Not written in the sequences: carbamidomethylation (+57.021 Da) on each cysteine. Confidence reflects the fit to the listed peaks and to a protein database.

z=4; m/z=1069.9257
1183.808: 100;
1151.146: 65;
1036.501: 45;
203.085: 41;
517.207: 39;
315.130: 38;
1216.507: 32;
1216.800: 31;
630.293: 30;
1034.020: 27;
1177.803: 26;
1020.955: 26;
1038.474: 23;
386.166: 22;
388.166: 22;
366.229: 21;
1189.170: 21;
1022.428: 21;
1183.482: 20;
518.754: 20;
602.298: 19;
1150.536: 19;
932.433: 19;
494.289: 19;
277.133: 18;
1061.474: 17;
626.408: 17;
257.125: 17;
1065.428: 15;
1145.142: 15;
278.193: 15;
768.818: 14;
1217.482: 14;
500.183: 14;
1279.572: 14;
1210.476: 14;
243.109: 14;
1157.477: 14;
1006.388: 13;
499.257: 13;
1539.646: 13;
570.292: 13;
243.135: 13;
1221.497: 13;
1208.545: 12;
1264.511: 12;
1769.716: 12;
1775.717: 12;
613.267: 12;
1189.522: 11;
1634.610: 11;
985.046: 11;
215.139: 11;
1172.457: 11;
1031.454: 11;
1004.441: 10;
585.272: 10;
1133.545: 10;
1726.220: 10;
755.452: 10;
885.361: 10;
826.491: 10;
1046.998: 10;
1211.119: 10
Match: MAGQEIPEEGR[+6.0201]EVEEFSEDDDEDDS[+79.9663]DDS[+79.9663]EAEK[+4.0251]QSQK[+4.0251]
ID confidence: strong, 85%
PTMs: a heavy SILAC label on R11, phosphorylation on S25, phosphorylation on S28, a SILAC label on K32 and a SILAC label on K36
Elemental formula: C157[13C]6H242[2H]8N44O84P2S
Mass error: +4.5 ppm
Source protein: WW domain-binding protein 11 (WBP11, Q9Y2W2)
Residues: 337-372
Species: Homo sapiens
Observed mass: 4275.674 Da
What each peak is:
- 203.085: b2
- 517.207: b5
- 315.130: GQE internal
- 630.293: b6
- 386.166: AGQE internal
- 388.166: b4
- 366.229: y3
- 602.298: a6
- 494.289: y4
- 626.408: y5
- 257.125: AGQ internal
- 1065.428: precursor-H2O++++
- 768.818: y13-H3PO4++
- 500.183: b5-NH3
- 570.292: y10-H3PO4++
- 613.267: b6-NH3
- 1634.610: y13
- 755.452: y6
- 826.491: y7

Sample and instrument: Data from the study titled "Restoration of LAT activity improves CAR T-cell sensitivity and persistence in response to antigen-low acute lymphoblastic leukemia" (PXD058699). The origin of the sample is Homo sapiens. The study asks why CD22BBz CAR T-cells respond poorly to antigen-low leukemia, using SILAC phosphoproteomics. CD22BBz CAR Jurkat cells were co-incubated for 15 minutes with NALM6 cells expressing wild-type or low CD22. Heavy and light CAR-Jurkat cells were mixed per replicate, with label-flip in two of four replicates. Experimental condition: strain: Jurkat (CD22BBz CAR clone) co-incubated with NALM6; material: cells; time: 15 min co-incubation; extract: phosphopeptides (TiO2 and Fe-NTA enrichment); fraction: high pH fraction 6. For digestion, trypsin was used. Run on Q Exactive HF-X, fragmented with HCD.